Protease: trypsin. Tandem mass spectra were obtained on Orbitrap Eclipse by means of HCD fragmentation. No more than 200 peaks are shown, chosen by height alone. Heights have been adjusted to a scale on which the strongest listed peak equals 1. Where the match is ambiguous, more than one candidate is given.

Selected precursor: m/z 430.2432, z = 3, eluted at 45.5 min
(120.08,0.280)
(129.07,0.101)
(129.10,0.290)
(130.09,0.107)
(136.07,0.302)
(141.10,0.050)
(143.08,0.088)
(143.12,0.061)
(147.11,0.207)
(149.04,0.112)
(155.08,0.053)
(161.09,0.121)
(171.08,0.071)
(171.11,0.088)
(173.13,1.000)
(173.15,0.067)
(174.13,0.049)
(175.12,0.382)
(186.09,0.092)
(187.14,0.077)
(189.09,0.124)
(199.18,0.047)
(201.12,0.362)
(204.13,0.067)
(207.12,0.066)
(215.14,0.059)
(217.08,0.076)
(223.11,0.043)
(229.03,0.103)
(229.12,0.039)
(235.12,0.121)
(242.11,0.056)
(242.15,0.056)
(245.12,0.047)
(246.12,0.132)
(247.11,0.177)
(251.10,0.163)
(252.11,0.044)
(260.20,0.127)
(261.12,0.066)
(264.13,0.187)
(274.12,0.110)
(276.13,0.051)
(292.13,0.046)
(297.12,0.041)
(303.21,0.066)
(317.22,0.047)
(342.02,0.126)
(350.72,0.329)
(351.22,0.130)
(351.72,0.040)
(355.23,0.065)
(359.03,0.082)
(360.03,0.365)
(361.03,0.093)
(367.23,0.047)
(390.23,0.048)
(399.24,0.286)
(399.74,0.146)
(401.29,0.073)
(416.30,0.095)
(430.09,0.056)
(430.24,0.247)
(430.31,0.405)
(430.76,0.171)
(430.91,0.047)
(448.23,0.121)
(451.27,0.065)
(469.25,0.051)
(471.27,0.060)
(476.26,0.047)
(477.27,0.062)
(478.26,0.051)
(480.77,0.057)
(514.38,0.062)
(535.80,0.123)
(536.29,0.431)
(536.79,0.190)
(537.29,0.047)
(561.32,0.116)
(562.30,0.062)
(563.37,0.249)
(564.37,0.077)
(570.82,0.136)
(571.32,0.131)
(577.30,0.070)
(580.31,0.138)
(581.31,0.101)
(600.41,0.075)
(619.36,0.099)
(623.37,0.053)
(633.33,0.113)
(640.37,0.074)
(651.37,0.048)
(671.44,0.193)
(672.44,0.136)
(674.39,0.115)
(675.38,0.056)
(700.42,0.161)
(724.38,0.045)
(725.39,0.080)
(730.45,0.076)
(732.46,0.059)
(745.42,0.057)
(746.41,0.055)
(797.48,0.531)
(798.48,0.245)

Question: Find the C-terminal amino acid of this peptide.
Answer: Arginine (R)

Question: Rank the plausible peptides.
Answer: SLQYPHFLKR (secure, 99%)

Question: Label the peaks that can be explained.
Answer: immonium F at 120.08 | immonium Y at 136.07 | a2 at 173.13 | a2 13C at 174.13 | y1 at 175.12 | b2 at 201.12 | y2 at 303.21 | y5^2 at 350.72 | y5^2 13C at 351.22 | y5^2 13C2 at 351.72 | y6^2 at 399.24 | y6^2 13C at 399.74 | y3 at 416.30 | precursor^3 at 430.24 | y7^2 at 480.77 | y8-NH3^2 at 536.29 | y8-NH3^2 13C at 536.79 | y8-NH3^2 13C2 at 537.29 | y4 at 563.37 | y4 13C at 564.37 | internal-PHFLK at 623.37 | y5 at 700.42 | y6 at 797.48 | y6 13C at 798.48

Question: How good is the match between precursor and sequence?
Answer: Calculation gives m/z 430.2435, hence an error of -0.8 ppm.

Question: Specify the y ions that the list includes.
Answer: y1, y2, y3, y4, y5, y6 and y7.